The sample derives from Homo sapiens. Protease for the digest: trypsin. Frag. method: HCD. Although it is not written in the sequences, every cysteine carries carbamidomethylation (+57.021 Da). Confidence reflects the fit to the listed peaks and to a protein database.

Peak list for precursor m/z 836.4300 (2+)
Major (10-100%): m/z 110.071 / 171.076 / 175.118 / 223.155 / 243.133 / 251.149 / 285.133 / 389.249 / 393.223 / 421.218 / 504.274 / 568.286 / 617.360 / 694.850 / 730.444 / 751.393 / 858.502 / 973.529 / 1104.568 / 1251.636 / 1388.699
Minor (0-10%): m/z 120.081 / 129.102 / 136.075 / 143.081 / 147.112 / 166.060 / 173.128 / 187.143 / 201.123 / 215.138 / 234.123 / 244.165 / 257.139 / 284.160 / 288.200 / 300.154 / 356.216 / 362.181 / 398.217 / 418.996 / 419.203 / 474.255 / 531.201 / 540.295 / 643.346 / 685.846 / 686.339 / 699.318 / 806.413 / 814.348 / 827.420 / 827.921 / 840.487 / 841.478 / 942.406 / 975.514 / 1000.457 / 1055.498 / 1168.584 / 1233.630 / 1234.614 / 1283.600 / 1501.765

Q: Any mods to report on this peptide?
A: Affirmative: acetylation on the N-terminus.

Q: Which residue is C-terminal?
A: Arginine, symbol R.

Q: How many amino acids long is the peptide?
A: Residue count: 13.

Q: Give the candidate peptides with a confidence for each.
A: (ac)-QLHFMDQLLDTIR
Confidence in the match: high

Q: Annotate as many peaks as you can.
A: 110.071 [imm(H)], 120.081 [imm(F)], 143.081 [a1], 171.076 [b1], 175.118 [y1], 187.143 [internal TI-CO], 215.138 [internal TI], 223.155 [internal LH-CO], 251.149 [internal LH], 257.139 [internal HF-CO], 284.160 [b2], 285.133 [internal HF], 288.200 [y2], 389.249 [y3], 393.223 [a3], 398.217 [internal LHF], 421.218 [b3], 504.274 [y4], 531.201 [internal HFMD], 540.295 [a4], 568.286 [b4], 617.360 [y5], 685.846 [y11-H2O++], 686.339 [y11-NH3++], 694.850 [y11++], 730.444 [y6], 751.393 [y12++], 814.348 [b6], 827.420 [precursor-H2O++], 827.921 [precursor-NH3++], 840.487 [y7-H2O], 841.478 [y7-NH3], 858.502 [y7], 942.406 [b7], 973.529 [y8], 1055.498 [b8], 1104.568 [y9], 1168.584 [b9], 1233.630 [y10-H2O], 1234.614 [y10-NH3], 1251.636 [y10], 1283.600 [b10], 1388.699 [y11]

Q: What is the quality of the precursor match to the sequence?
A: Against the calculated m/z of 836.4298, the error is +0.3 ppm.